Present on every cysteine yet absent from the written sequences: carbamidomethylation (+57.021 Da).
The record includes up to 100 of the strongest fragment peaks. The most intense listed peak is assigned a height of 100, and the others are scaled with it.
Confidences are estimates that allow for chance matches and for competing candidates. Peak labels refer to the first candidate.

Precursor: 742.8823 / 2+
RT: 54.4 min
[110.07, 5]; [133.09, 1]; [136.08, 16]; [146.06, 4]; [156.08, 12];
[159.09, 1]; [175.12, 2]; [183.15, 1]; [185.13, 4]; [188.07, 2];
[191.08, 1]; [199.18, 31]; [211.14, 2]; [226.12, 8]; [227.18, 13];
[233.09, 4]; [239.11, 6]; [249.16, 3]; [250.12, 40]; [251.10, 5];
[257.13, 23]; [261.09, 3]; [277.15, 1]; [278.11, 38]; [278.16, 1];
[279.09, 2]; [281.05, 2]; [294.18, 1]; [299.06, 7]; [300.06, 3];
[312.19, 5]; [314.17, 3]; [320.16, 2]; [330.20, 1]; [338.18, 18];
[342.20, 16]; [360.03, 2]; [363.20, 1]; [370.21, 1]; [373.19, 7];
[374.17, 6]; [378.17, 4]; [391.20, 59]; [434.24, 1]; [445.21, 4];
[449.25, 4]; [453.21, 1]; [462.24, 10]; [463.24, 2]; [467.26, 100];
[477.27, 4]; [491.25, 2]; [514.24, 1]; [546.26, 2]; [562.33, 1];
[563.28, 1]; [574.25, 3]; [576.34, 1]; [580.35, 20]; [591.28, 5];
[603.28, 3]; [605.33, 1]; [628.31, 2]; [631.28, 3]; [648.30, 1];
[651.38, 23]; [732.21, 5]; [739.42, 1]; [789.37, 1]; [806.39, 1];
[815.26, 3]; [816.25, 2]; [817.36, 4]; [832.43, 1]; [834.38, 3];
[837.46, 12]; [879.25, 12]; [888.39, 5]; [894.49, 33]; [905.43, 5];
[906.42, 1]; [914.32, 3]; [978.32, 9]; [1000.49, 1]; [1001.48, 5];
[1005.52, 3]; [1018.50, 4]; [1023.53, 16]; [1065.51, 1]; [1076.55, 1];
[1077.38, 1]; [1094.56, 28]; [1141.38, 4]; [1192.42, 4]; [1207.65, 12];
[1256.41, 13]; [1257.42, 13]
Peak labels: 156.08 is y1 +H; 257.13 is y2 +T; 370.21 is y3 +I; 467.26 is y4 +P; 580.35 is y5 +L; 651.38 is y6 +A; 837.46 is y7 +W; 894.49 is y8 +G; 1023.53 is y9 +E; 1094.56 is y10 +A; 1207.65 is y11 +L; 278.11 is b2 +NY; 391.20 is b3 +L; 462.24 is b4 +A; 591.28 is b5 +E; 648.30 is b6 +G; 834.38 is b7 +W; 1018.50 is b9 +AL; 239.11 is y2-H2O; 449.25 is y4-H2O; 562.33 is y5-H2O; 1005.52 is y9-H2O; 1076.55 is y10-H2O; 261.09 is b2-NH3; 373.19 is b3-H2O; 374.17 is b3-NH3; 445.21 is b4-NH3; 574.25 is b5-NH3; 817.36 is b7-NH3; 888.39 is b8-NH3; 1000.49 is b9-H2O; 1001.48 is b9-NH3; 250.12 is a2; 363.20 is a3; 434.24 is a4; 563.28 is a5; 183.15 is int(LP-CO); 185.13 is int(LA); 211.14 is int(LP); 249.16 is int(YL-CO); 277.15 is int(YL); 294.18 is int(PIT-H2O); 312.19 is int(PIT); 314.17 is int(LAE); 110.07 is imm. H; 136.08 is imm. Y; 159.09 is imm. W
Peptide matches:
#1 NYLAEGWALPITH (confident)
Elemental formula: C70H101N17O19
Calculated mass: 1483.7460 Da
Mass error: +2.7 ppm
Measured neutral mass: 1483.750 Da
Order not fixed by the main ion series: N1-Y2

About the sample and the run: The sample derives from Homo sapiens. Fragmentation | HCD.